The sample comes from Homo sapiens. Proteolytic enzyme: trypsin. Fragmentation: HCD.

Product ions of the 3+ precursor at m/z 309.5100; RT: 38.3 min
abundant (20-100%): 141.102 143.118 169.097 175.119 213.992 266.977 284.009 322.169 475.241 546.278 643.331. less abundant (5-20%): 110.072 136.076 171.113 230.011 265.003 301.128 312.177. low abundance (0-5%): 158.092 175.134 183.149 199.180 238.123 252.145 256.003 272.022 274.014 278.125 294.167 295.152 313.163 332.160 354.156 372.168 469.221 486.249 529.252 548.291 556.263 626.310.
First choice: GLIPAYHR (confidence 0.90)
Chemical formula: C43H67N13O10
Precursor error: -5.6 ppm
Share of listed intensity explained: 73%
Source protein: Nicotinamide/nicotinic acid mononucleotide adenylyltransferase 1 (NMNAT1, Q9HAN9)
Neutral mass: 925.508 Da
Order not shown by the fragments: G1-L2
Labelled peaks: y4 546.28; y5^2+ 322.17; a2 143.12; y3 475.24; y1 175.12; int PA-CO 141.10; y5 643.33; int PA 169.10; y2 312.18; b2 171.11; imm(H) 110.07; imm(Y) 136.08; int YH 301.13; y2-NH3 295.15; int AYH 372.17; int PAY 332.16; y4-NH3 529.25; int PAYH 469.22; y1-NH3 158.09; y5-NH3 626.31; y2-H2O 294.17; y3^2+ 238.12